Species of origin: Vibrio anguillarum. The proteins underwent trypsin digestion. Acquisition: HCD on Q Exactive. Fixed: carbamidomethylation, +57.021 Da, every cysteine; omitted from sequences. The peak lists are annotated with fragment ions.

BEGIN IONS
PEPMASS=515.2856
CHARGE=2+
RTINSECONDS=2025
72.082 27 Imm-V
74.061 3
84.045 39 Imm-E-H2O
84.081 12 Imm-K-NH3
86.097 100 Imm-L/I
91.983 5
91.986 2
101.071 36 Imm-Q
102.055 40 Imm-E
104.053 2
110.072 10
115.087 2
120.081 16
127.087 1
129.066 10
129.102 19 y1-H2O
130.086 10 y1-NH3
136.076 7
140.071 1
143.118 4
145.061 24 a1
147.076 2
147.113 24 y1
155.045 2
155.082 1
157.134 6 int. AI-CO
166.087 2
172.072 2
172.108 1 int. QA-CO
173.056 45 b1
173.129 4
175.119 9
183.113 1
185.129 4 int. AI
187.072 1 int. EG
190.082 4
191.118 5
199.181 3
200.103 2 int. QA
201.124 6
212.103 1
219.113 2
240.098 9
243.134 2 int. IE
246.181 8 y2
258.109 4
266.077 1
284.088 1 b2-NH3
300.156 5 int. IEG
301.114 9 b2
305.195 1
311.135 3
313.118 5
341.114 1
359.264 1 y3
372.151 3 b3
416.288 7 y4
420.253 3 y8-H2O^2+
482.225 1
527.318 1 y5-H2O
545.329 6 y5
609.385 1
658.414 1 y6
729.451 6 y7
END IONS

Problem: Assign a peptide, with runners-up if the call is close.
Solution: (carb)-EQAIEGLVK
Confidence in the match: 90%

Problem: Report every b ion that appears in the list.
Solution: b1, b2 and b3.

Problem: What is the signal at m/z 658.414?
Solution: The signal at m/z 658.414 corresponds to y6, namely the last 6 residues (IEGLVK), charge 1+.

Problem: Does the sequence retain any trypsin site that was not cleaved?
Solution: Missed sites: 0.

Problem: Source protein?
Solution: Trigger factor (tig, A0A191W2Z4), residues 288 to 296.